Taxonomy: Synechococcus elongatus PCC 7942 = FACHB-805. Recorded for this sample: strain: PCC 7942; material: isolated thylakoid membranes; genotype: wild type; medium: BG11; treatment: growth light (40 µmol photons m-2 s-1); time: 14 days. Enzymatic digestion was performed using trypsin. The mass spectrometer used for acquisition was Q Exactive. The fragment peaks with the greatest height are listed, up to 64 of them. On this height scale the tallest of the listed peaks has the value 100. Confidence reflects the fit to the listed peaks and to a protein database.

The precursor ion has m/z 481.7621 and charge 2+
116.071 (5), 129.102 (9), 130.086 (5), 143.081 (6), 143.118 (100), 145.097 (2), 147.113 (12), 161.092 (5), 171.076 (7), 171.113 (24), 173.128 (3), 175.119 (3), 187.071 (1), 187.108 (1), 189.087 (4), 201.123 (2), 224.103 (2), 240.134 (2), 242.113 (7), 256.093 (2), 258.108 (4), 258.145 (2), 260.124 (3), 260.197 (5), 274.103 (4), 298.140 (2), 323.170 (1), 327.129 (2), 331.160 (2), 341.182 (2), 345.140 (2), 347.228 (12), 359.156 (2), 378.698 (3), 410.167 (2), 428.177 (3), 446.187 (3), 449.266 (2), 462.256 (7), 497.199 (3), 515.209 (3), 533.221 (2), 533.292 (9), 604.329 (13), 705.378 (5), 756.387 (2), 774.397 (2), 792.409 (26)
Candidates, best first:
#1 AVSTAADSLK, 0.99
Modifications: none
Elemental formula: C40H71N11O16
Precursor error: +1.7 ppm
Intensity explained: 88%
Neutral mass: 961.510 Da
Specificity: one end was not made by the enzyme
Order taken from the database: A1-V2
Peak labels: 147.11: y1; 260.20: y2; 347.23: y3; 462.26: y4; 533.29: y5; 604.33: y6; 705.38: y7; 792.41: y8; 171.11: b2; 258.15: b3; 129.10: y1-H2O; 130.09: y1-NH3; 774.40: y8-H2O; 240.13: b3-H2O; 341.18: b4-H2O; 143.12: a2; 143.08: int. AA; 161.09: int. ST-CO; 171.08: int. ST-H2O; 173.13: int. SL-CO; 187.07: int. AD; 187.11: int. VS; 189.09: int. ST; 201.12: int. SL; 242.11: int. STA-H2O; 256.09: int. ADS-H2O; 258.11: int. AAD; 260.12: int. STA; 274.10: int. ADS; 331.16: int. STAA; 345.14: int. AADS; 359.16: int. TAAD